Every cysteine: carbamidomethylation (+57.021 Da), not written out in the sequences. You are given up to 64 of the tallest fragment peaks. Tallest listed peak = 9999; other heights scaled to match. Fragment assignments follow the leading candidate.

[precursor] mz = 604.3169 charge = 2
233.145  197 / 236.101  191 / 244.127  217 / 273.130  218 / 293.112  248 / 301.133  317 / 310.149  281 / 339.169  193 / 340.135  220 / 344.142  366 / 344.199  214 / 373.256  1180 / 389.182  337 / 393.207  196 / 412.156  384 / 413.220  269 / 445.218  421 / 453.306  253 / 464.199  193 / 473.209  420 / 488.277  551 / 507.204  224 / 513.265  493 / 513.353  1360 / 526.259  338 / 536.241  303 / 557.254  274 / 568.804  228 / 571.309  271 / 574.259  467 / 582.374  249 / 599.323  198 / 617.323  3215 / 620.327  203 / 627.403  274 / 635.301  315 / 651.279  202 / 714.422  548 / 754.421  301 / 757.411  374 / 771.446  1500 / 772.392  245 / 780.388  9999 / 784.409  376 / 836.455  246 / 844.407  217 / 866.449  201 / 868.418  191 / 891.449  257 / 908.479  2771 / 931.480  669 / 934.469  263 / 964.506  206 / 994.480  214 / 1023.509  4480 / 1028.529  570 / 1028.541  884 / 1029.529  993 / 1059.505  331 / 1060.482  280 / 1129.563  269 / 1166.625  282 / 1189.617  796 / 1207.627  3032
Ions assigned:
m/z 373.256: y3 +VVR
m/z 488.277: y4 +D
m/z 617.323: y5 +E
m/z 780.388: y6 +Y
m/z 908.479: y7 +K
m/z 1023.509: y8 +D
m/z 568.804: y9++ +L
m/z 934.469: b8
m/z 599.323: y5-H2O
m/z 891.449: y7-NH3
m/z 1207.627: precursor
m/z 244.127: DK internal
m/z 293.112: YE internal
Peptide matches:
  ALDKYEDVVR: 0.99
Mods: none
Chemical formula: C53H86N14O18
Error: -4.3 ppm
Bond coverage: 8 of 9
Species: Mus musculus
Observed mass: 1206.619 Da

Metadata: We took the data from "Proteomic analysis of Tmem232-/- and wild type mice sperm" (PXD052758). The sample is from Mus musculus. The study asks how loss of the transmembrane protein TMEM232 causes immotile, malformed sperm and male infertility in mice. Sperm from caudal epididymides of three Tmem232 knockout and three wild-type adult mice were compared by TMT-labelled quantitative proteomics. Conditions of this sample: material: sperm from caudal epididymis; time: 8 weeks old; multiplexed genotypes: Tmem232 knockout and wild type. Protease for the digest: trypsin. Instrument used: timsTOF Pro. Fragment m/z values are singly charged equivalents where a charge could be assigned, and as recorded otherwise.